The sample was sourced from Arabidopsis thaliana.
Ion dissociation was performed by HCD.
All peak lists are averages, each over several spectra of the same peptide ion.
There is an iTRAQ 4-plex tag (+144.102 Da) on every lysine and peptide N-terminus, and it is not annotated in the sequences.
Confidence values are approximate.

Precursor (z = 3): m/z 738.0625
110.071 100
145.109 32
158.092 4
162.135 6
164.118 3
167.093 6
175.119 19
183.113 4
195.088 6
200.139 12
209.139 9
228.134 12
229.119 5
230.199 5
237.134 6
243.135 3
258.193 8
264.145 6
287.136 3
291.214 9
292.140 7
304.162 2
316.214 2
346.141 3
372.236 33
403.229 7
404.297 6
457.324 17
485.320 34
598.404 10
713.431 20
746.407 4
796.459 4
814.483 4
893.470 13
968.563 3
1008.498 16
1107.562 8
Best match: INIIDTPGHVDFTLEVER
Confidence in the match: secure
Also possible: n/a
Mods: only the fixed ones
Intensity explained: 90%
Protein: Elongation factor G, chloroplastic (CPEFG, Q9SI75)
Species: Arabidopsis thaliana
Residues whose order the peaks leave open: P7-H9, T13-E15
Peaks accounted for:
| m/z | ion |
|---|---|
| 110.071 | H immonium |
| 145.109 | intact tag |
| 158.092 | y1-NH3 |
| 167.093 | GH-CO internal |
| 175.119 | y1 |
| 195.088 | GH internal |
| 200.139 | NI-CO internal |
| 209.139 | HV-CO internal |
| 228.134 | NI internal |
| 229.119 | ID internal |
| 230.199 | a1 |
| 237.134 | HV internal |
| 243.135 | LE internal |
| 258.193 | b1 |
| 287.136 | y2-NH3 |
| 292.140 | PGH internal |
| 304.162 | y2 |
| 372.236 | b2 |
| 403.229 | y3 |
| 457.324 | a3 |
| 485.320 | b3 |
| 598.404 | b4 |
| 713.431 | b5 |
| 746.407 | y6 |
| 814.483 | b6 |
| 893.470 | y7 |
| 1008.498 | y8 |
| 1107.562 | y9 |